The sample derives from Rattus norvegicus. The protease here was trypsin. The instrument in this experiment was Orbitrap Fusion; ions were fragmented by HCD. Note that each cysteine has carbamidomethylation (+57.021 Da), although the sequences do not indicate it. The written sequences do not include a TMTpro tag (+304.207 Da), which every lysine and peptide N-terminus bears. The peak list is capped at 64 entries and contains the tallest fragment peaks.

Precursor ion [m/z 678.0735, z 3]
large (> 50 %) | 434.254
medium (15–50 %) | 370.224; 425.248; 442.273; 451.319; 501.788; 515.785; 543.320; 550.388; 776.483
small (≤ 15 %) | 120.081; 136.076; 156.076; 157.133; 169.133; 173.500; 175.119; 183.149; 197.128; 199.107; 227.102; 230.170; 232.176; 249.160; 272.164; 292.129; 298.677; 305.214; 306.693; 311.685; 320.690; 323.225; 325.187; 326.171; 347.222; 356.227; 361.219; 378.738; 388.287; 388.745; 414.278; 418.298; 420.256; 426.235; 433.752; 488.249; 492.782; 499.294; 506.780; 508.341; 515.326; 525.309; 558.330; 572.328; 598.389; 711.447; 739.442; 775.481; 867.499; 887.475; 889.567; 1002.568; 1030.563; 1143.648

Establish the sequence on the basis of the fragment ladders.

At charge 3+, a precursor m/z of 678.0735 gives a neutral mass of 2031.199 Da.

From the C-terminus, the y series, with water plus one proton (19.018) as its origin:
y1 451.319: +432.301 = K(+304.21)
y2 550.388: +99.069 = V
y4 776.483: +226.095 = perhaps E + P (order unknown)
y5 889.567: +113.084 = L/I
What remains between the final y ion and the whole peptide (MH+)? 1142.64 = a gap of unknown composition

b ladder, read from the N-terminal end, beginning with a proton (1.007):
b1 442.273: +441.266 = H with the terminal +304.21
b2 543.320: +101.047 = T
b4 739.442: +196.122 = perhaps P + V (order unknown)
b5 867.499: +128.057 = Q
b6 1030.563: +163.064 = Y
b7 1143.648: +113.085 = L/I

That gives HT<gap 196.122>QYLL<gap 226.095>VK; these steps do not settle the rest. I and L are not distinguished.

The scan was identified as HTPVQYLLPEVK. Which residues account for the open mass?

PV accounts for the 196.122 gap (calc. 196.121).
PE accounts for the 226.095 gap (calc. 226.095).
Its calculated mass is 2031.201 Da, and the precursor gives 2031.199.

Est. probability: 99%
Fragment ions: 451.32: y1 | 550.39: y2 | 776.48: y4 | 388.75: y4^2 | 889.57: y5 | 442.27: b1 | 543.32: b2 | 272.16: b2^2 | 320.69: b3^2 | 739.44: b4 | 370.22: b4^2 | 867.50: b5 | 434.25: b5^2 | 1030.56: b6 | 515.79: b6^2 | 1143.65: b7 | 572.33: b7^2 | 525.31: b2-H2O | 311.69: b3-H2O^2 | 361.22: b4-H2O^2 | 425.25: b5-H2O^2 | 506.78: b6-H2O^2 | 414.28: a1 | 515.33: a2 | 711.45: a4 | 1002.57: a6 | 169.13: PV-CO internal | 197.13: PV internal | 199.11: TP internal | 227.10: PE internal | 292.13: QY internal | 325.19: PVQ internal | 326.17: PEV internal | 426.24: TPVQ internal | 488.25: PVQY internal | 136.08: immonium Y | 305.21: whole tag